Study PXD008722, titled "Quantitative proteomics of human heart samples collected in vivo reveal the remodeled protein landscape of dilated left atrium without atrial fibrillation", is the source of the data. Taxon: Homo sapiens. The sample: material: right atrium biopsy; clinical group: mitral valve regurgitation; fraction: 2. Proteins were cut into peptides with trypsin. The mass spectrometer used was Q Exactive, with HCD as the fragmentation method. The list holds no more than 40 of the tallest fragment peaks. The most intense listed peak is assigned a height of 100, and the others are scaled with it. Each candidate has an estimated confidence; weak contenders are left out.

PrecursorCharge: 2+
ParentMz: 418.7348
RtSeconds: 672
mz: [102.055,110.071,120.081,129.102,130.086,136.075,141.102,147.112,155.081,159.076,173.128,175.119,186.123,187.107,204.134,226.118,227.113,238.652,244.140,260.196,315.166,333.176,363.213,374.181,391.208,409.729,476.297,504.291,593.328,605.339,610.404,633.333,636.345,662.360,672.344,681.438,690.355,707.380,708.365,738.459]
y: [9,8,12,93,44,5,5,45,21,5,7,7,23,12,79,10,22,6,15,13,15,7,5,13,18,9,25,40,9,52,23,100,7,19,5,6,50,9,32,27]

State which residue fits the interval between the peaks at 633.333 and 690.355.
The spacing of 57.022 matches glycine (G), whose residue mass is 57.021.

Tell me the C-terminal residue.
Lysine, written K.

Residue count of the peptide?
7 residues in total.

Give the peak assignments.
147.112	y1 +K
204.134	y2 +G
333.176	y3 +E
593.328	y5 +FL
244.140	b2 +SR
391.208	b3 +F
504.291	b4 +L
633.333	b5 +E
690.355	b6 +G
129.102	y1-H2O
130.086	y1-NH3
186.123	y2-H2O
187.107	y2-NH3
315.166	y3-H2O
227.113	b2-NH3
374.181	b3-NH3
672.344	b6-H2O
363.213	a3
476.297	a4
605.339	a5
662.360	a6
409.729	parent-H2O(2+)
102.055	Imm-E
120.081	Imm-F

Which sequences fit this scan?
SRFLEGK
Probability: 99%

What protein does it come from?
NADH-ubiquinone oxidoreductase 75 kDa subunit, mitochondrial (NDUFS1, P28331), residues 151 to 157.

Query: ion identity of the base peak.
m/z 633.333 is b5: the first 5 residues (SRFLE), charge 1+.

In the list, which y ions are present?
y1, y2, y3 and y5.